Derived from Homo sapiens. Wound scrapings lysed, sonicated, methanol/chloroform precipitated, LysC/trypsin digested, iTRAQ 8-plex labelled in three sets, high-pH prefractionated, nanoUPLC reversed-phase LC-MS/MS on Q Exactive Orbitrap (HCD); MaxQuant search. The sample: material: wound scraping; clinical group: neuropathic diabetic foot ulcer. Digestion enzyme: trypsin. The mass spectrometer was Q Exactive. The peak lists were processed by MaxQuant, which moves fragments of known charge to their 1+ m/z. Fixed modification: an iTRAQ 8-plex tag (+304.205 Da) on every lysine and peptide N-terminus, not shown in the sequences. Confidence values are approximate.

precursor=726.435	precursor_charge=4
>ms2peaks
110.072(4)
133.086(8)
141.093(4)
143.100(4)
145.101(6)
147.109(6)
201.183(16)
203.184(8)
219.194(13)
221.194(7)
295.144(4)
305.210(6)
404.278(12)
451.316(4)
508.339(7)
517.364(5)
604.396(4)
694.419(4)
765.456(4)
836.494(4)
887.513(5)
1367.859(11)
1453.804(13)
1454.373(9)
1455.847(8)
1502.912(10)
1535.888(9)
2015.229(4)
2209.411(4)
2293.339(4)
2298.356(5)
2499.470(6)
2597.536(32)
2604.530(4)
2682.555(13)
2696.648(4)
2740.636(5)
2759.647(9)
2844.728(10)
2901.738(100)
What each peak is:
ion	m/z
cleaved tag	305.210
b1	404.278
y1	451.316
y2	508.339
b2	517.364
b3	604.396
y3	694.419
y4	765.456
y5	836.494
b6	887.513
y7	1367.859
b9	1535.888
y15	2499.470
Assignment: VLSPADKTN[+0.9840]VKAAWGK, probability 90%
Formula: C104[13C]28H220N32[15N]4O35
Share of listed intensity explained: 21%
Residues the ladder does not order: P4-D6, K7-N9, V10-K11